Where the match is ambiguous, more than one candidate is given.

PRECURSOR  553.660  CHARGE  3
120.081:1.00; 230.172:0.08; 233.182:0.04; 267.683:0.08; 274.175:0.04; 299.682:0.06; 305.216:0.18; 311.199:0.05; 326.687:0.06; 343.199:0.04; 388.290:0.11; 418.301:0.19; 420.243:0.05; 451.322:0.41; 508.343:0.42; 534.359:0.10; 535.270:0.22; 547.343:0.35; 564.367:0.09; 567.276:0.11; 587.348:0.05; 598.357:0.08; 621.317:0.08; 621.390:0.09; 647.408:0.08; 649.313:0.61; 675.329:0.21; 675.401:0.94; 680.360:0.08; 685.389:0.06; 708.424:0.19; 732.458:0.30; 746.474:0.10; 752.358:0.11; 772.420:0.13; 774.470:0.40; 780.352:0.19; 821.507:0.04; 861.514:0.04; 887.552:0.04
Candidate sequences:
#1 (+304.21)-LEQVLSSM(+15.99)K(+304.21) - 99%
Modifications: a TMTpro tag on the N-terminus, oxidation on M8 and a TMTpro tag on K9
Theoretical neutral mass: 1657.9570 Da
Bonds covered: 8 of 8
Protein match: Isocitrate dehydrogenase [NAD] subunit beta, mitochondrial (IDH3B, O43837)
Residues: 97-105
Taxon: Homo sapiens
Order taken from the database: none
Fragment assignments: 451.322: y1, 598.357: y2, 299.682: y2++, 685.389: y3, 343.199: y3++, 772.420: y4, 418.301: b1, 547.343: b2, 675.401: b3, 774.470: b4, 887.552: b5, 534.359: y2-CH4SO, 267.683: y2-CH4SO++, 621.390: y3-CH4SO, 311.199: y3-CH4SO++, 708.424: y4-CH4SO, 821.507: y5-CH4SO, 647.408: a3, 746.474: a4, 305.216: cleaved tag

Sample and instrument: The origin of the sample is Homo sapiens. Experimental condition: material: cells. Proteins were proteolysed with trypsin. The fragmentation method was HCD.